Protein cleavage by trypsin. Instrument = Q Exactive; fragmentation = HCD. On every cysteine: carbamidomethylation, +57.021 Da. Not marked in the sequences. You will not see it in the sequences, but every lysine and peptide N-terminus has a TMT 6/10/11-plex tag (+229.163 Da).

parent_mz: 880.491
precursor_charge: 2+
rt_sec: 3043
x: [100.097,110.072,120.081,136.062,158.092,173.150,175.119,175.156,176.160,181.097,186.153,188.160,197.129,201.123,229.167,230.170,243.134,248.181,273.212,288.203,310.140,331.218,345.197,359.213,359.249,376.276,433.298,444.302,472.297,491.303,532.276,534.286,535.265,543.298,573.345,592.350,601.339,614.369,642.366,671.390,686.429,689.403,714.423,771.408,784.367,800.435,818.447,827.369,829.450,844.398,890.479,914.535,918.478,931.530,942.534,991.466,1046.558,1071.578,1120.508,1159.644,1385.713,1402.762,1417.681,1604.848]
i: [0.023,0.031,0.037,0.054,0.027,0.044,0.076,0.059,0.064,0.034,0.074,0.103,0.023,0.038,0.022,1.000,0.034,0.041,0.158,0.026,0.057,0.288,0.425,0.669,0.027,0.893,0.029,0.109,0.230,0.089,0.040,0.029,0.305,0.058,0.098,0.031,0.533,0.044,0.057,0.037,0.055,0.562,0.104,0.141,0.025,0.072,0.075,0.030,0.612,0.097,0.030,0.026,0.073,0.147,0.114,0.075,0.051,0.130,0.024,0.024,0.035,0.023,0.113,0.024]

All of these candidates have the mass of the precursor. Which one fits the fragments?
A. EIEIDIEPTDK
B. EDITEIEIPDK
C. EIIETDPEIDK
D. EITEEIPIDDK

The peptide is EIEIDIEPTDK (A).

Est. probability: 99%
Matched peaks:
376.28,y1 +K
491.30,y2 +D
592.35,y3 +T
689.40,y4 +P
818.45,y5 +E
931.53,y6 +I
1046.56,y7 +D
1159.64,y8 +I
359.21,b1 +E
472.30,b2 +I
601.34,b3 +E
714.42,b4 +I
829.45,b5 +D
942.53,b6 +I
1071.58,b7 +E
359.25,y1-NH3
671.39,y4-H2O
800.44,y5-H2O
331.22,a1
444.30,a2
573.35,a3
686.43,a4
914.54,a6
243.13,internal IE
230.17,cleaved tag